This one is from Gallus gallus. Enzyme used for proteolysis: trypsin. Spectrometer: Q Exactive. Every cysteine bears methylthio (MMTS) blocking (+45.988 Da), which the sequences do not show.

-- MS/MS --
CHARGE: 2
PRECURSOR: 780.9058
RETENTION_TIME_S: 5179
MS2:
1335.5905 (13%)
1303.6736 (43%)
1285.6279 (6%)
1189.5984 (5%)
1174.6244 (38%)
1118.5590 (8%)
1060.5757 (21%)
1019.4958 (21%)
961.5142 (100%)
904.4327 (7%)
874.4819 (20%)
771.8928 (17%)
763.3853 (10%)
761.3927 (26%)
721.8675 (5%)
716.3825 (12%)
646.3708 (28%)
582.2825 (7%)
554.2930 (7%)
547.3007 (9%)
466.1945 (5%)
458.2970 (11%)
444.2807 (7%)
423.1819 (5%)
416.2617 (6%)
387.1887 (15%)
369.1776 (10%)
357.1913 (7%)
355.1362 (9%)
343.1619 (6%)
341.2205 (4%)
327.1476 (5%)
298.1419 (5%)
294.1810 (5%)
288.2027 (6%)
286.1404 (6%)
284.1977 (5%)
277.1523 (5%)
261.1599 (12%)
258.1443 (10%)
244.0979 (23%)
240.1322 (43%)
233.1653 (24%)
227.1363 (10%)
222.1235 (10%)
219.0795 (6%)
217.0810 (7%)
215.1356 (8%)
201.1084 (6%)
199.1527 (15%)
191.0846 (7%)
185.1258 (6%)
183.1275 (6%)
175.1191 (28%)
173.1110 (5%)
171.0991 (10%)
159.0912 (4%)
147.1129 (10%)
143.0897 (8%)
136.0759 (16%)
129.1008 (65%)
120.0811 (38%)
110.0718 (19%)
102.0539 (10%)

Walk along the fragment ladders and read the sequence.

At charge 2+, a precursor m/z of 780.9058 gives a neutral mass of 1559.797 Da.

Here is the y series, read from the C-terminus and starting from water plus a proton (19.018):
y1 175.1191: +156.1013 = R
y2 288.2027: +113.0836 = L/I
y3 416.2617: +128.0590 = Q
y4 547.3007: +131.0390 = M
y5 646.3708: +99.0701 = V
y6 761.3927: +115.0219 = D
y7 874.4819: +113.0892 = L/I
y8 961.5142: +87.0323 = S
y9 1060.5757: +99.0615 = V
y10 1174.6244: +114.0487 = N
y11 1303.6736: +129.0492 = E
From the last y ion to the whole peptide (MH+): 257.13 = a gap (could be A + W, or E + K, or R + T, in either order)

b ladder from the N-terminus, baseline proton = 1.007:
b2 258.1443: +257.1370 = a gap (could be E + K, or R + T, in either order)
b3 387.1887: +129.0444 = E

From these steps alone: [257.1370 Da]ENVSLDVMQLR. Each L may be isoleucine.

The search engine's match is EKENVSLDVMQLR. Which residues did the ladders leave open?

257.1370: EK, 257.138 by calculation
Peptide mass: 1559.798 Da (calculated).

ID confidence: 0.99
Matched peaks: 961.5142 y8, 1303.6736 y11, 240.1322 b2-H2O, 1174.6244 y10, 175.1191 y1, 646.3708 y5, 761.3927 y6, 1060.5757 y9, 874.4819 y7, 771.8928 precursor-H2O²⁺, 387.1887 b3, 716.3825 y12²⁺, 102.0539 a1, 369.1776 b3-H2O, 258.1443 b2, 547.3007 y4, 582.2825 b5-H2O, 343.1619 internal-ENV, 416.2617 y3, 288.2027 y2